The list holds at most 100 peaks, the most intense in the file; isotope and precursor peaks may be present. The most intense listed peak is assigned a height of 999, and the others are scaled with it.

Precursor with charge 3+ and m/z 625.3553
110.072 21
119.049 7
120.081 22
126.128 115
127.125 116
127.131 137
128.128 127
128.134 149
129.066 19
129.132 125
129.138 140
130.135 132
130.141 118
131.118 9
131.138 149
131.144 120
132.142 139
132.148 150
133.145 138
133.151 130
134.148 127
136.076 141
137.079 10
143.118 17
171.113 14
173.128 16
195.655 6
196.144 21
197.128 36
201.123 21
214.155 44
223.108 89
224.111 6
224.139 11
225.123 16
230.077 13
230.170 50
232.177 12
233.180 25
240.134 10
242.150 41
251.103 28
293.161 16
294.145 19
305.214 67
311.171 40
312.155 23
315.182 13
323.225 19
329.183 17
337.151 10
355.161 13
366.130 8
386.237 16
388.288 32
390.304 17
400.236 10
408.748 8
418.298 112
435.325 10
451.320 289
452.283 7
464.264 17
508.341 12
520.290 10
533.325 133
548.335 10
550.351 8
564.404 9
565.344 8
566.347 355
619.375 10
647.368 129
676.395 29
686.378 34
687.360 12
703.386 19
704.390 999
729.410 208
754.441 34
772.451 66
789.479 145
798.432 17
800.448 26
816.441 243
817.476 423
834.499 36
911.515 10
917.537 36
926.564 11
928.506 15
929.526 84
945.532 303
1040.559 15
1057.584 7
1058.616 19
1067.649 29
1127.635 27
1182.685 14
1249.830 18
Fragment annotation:
ion	m/z
y1 +K[+304.2071]	451.320
y2 +D	566.347
y3 +Y	729.410
y4 +S	816.441
y5 +I	929.526
y6 +Q	1057.584
b1 +[+304.2071]-L	418.298
b2 +D	533.325
b3 +N	647.368
b4 +G	704.390
b5 +L	817.476
b6 +Q	945.532
b7 +I	1058.616
y2-18	548.335
y4-18	798.432
y5-18	911.515
y6-17	1040.559
y6-18(2+)	520.290
b4-18	686.378
b4-17	687.360
b5-17	800.448
b6-17	928.506
b8-18	1127.635
a1	390.304
a3	619.375
a4	676.395
a5	789.479
a6	917.537
int. GL-28	143.118
int. GL	171.113
int. IS-28	173.128
int. IS	201.123
int. LQ-28	214.155
int. SY-28	223.108
int. DN	230.077
int. LQ	242.150
int. SY	251.103
int. QIS-18	311.171
int. QIS	329.183
int. SYD	366.130
immonium Y	136.076
whole tag	305.214
reporter	126.128
reporter	127.125
reporter	127.131
reporter	128.128
reporter	128.134
reporter	129.132
reporter	129.138
reporter	130.135
reporter	130.141
reporter	131.138
reporter	131.144
reporter	132.142
reporter	132.148
reporter	133.145
reporter	133.151
reporter	134.148
immonium Y iso1	137.079
int. SY-28 iso1	224.111
Peptide: [+304.2071]-LDNGLQISYDK[+304.2071] (0.99)
Backbone bonds with an ion: 10 of 10; Protein: Apoptosis-inducing factor 1, mitochondrial (AIFM1, A0A9F2WLA6); Species: Python bivittatus; Order not fixed by the main ion series: none

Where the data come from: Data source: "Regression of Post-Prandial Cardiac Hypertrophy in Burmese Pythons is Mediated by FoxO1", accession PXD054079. This one is from Python bivittatus. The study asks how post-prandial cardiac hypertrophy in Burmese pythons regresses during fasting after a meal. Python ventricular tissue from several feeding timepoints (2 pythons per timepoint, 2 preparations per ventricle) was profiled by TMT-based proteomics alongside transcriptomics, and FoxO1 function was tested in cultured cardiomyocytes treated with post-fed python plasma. Proteolysis: trypsin. Instrument of acquisition: Q Exactive HF-X. Where isotope peaks gave a fragment's charge, it was converted to its singly charged m/z.